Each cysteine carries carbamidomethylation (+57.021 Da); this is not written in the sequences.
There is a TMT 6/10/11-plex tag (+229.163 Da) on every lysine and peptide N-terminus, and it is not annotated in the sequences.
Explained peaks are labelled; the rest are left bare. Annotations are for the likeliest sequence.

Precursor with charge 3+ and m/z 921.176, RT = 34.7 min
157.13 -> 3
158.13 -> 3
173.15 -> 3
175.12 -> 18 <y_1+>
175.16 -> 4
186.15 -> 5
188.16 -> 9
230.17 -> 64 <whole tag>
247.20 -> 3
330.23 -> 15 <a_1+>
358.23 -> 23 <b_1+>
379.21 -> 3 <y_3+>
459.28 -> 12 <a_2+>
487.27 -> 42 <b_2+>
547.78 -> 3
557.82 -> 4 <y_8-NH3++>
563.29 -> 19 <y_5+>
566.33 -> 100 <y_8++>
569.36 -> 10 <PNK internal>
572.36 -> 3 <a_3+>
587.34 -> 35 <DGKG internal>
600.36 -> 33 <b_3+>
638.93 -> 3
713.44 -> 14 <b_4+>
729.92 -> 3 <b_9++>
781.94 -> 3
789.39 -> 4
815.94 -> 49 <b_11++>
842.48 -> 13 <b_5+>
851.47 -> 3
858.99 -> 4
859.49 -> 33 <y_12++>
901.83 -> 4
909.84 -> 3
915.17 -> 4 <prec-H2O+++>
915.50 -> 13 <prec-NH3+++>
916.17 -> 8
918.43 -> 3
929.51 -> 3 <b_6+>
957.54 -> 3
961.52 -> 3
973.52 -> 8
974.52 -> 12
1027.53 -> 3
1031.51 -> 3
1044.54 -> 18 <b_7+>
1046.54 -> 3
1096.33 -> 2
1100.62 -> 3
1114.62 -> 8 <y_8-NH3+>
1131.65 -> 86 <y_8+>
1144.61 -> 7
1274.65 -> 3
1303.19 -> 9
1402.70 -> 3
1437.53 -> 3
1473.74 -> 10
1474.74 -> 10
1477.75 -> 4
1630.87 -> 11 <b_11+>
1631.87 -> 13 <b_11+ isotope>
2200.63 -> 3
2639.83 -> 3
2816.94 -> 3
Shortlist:
* QEILESDGKGDPNKPSGFR	high, 99%
Modifications: only the fixed ones; Molecular formula: C112[13C]12H200N29[15N]3O38; Bonds covered: 12 of 18

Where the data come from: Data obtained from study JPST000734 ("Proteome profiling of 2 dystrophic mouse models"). The sample derives from Mus musculus. Recorded for this sample: strain: C57BL/6 background; material: tibialis anterior muscle; health: mixed: healthy and Duchenne muscular dystrophy models; time: 16 weeks of age; multiplexed genotypes: wild type, mdx, mdx52 (3 mice each); fraction: IEF fraction 67. The peptides result from digestion with trypsin. The instrument was Q Exactive, and the fragmentation method was HCD.